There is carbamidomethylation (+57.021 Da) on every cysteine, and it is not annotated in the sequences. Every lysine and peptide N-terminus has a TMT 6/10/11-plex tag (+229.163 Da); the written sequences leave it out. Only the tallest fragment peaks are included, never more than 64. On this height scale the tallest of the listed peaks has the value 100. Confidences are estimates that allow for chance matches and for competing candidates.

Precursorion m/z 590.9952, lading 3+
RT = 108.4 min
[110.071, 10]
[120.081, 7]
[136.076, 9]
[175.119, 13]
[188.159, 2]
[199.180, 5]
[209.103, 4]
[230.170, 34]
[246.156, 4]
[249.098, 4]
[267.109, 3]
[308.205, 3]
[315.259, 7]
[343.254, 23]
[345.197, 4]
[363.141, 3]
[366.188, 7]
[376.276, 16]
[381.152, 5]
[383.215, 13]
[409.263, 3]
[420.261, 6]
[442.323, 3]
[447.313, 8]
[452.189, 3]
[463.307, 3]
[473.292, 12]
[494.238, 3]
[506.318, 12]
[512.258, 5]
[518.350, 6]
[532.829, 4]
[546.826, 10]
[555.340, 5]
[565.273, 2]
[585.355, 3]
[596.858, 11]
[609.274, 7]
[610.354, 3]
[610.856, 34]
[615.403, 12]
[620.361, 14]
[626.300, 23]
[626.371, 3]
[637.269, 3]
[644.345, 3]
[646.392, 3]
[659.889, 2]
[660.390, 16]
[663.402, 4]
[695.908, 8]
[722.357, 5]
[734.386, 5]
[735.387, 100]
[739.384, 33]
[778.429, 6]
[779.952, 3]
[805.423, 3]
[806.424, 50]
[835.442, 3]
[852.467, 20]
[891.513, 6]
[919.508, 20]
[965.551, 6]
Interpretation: IYNDALIINEHAR [99%]
PTMs: only the fixed ones
Chemical formula: C76[13C]4H128N21[15N]O23
Monoisotopic mass: 1769.9627 Da
Error: +0.6 ppm
Explained intensity: 68%
Cleavages seen: 12 of 12
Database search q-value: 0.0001
Precursor neutral mass: 1769.964 Da
Fragment matches: 110.071 = Imm-H, 136.076 = Imm-Y, 175.119 = y(1), 209.103 = internal HA, 230.170 = intact tag, 246.156 = y(2), 249.098 = internal EH-H2O, 267.109 = internal EH, 315.259 = a(1), 343.254 = b(1), 363.141 = internal NEH-H2O, 366.188 = y(3)-NH3, 381.152 = internal NEH, 383.215 = y(3), 452.189 = internal NEHA, 494.238 = internal INEH, 506.318 = b(2), 512.258 = y(4), 609.274 = y(5)-NH3, 620.361 = b(3), 626.300 = y(5), 722.357 = y(6)-NH3, 735.387 = b(4), 739.384 = y(6), 778.429 = a(5), 806.424 = b(5), 835.442 = y(7)-NH3, 852.467 = y(7), 891.513 = a(6), 919.508 = b(6), 965.551 = y(8)

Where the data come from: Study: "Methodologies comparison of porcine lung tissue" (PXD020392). Species sampled: Sus scrofa domesticus. Sample details: material: lung tissue; tmt mix: control and hydrogen sulfide inhalation lung samples; fraction: fraction 4. Proteolysis was carried out with trypsin. Spectra were acquired by HCD fragmentation; the instrument was Orbitrap Fusion Lumos.